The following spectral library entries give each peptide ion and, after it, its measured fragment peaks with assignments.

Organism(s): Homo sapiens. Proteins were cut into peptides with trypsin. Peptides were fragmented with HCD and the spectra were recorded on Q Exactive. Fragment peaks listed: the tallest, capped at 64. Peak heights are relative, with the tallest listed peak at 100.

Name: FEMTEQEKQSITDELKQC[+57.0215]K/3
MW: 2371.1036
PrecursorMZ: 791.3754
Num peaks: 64
101.07 8 Imm-Q
102.06 8 Imm-E
104.05 7 Imm-M
120.08 100 Imm-F
129.10 31 y1-H2O
136.08 17
147.11 8 y1
175.12 5
186.09 8
233.10 12 int MT
240.13 6
249.12 92 a2
258.11 6 int EQ
277.12 100 b2
307.14 21 y2
344.13 6
408.16 8 b3
416.30 10
417.19 14 y3-H2O
418.17 13 y3-NH3
435.20 18 y3
460.73 6 y7^2
488.20 5 int TEQE
509.20 6 b4
511.25 14 y8^2
563.30 26 y4
568.30 6
619.24 6
676.38 18 y5
699.34 18 y17^3
736.35 8
739.39 15 y12^2
742.69 6
785.71 7 parent-NH3^3
803.91 9 y13^2
805.42 21 y6
858.93 11 y14-H2O^2
859.43 20 y14-NH3^2
867.94 12 y14^2
875.39 11
920.45 27 y7
923.45 11 y15-H2O^2
932.46 23 y15^2
932.77 11
962.42 5
973.98 6 y16-H2O^2
974.47 10 y16-NH3^2
978.13 5
982.98 47 y16^2
987.46 6
1003.49 6 y8-H2O
1021.50 68 y8
1039.49 14 y17-H2O^2
1048.50 75 y17^2
1104.02 7 y18-H2O^2
1113.02 15 y18^2
1134.58 12 y9
1135.58 16 y9 13C
1220.52 6 b10-H2O
1221.62 25 y10
1238.54 9 b10
1332.65 9 y11-NH3
1349.67 11 y11
1477.77 5 y12
Match confidence: high

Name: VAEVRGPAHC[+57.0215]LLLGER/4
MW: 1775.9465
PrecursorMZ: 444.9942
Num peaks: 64
102.06 11 Imm-E
110.07 100 Imm-H
120.08 31
129.10 32
133.04 21 Imm-C(cam)
136.08 23
143.12 34 a2
157.13 39
158.09 9 y1-NH3
167.06 10
171.11 18 b2
173.13 24
175.12 38 y1
185.13 41
190.12 12
201.12 27
224.10 11
243.13 85
245.08 28
246.13 16
261.14 18
275.17 15
314.17 15
316.15 24
359.03 87
360.20 11
360.23 25
361.18 46 y3
367.27 10
374.20 12
395.72 59
409.29 28
409.72 27
418.23 13
427.30 59
429.09 9
440.21 10
454.21 16
474.27 74 y4
475.73 41
489.73 50
493.27 16 y13^3
493.76 10
499.27 14 y8^2
500.77 13
510.76 10
518.31 14
525.27 10
532.28 14
536.29 12 y14^3
539.27 14 b10^2
546.27 20
559.97 57 y15^3
587.35 91 y5
602.82 10 y11-H2O^2
610.33 18
633.33 11
653.37 17
681.37 60
700.43 67 y6
747.39 12
780.44 10 b8
818.43 28
860.46 82 y7
Match confidence: high